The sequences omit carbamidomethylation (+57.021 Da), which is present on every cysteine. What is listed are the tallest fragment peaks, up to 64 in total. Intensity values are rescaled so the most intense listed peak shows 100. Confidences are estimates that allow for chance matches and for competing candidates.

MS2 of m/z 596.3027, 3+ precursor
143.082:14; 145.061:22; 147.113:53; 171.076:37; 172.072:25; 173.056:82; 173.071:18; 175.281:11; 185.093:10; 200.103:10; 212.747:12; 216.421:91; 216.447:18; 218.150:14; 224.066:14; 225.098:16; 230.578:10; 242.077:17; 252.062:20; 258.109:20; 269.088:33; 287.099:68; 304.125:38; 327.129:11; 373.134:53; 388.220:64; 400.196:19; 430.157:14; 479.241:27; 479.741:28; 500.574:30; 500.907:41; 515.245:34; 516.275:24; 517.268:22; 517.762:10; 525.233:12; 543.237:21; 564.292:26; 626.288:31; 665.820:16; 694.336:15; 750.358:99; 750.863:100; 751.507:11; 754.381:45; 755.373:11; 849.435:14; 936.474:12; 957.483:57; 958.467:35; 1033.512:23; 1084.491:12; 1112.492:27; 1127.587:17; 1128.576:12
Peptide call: ERNPEKPSSSEASLGAK
Estimated confidence: 90%
PTMs: none | Elemental formula: C73H123N23O29 | Theoretical neutral mass: 1785.8857 Da | Error: +0.3 ppm | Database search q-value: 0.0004 | From protein: Nuclear speckle splicing regulatory protein 1 (NSRP1, Q2KIC0) | Residues: 484-500 | Taxon: Bos taurus | Order taken from the database: E1-N3, P4-E5, S9-G15
Annotation: 147.11 is y1, 218.15 is y2, 849.44 is y9, 936.47 is y10, 1033.51 is y11, 517.27 is y11++, 400.20 is b3, 626.29 is b5, 754.38 is b6, 479.24 is b4-H2O

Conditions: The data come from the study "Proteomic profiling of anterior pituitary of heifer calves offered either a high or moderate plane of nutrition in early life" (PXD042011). Species of origin: Bos taurus. Experimental condition: material: anterior pituitary; treatment: high plane of nutrition; time: 21 weeks of age. enzyme=trypsin. The fragmentation method was HCD, and the measurements were made on Q Exactive HF.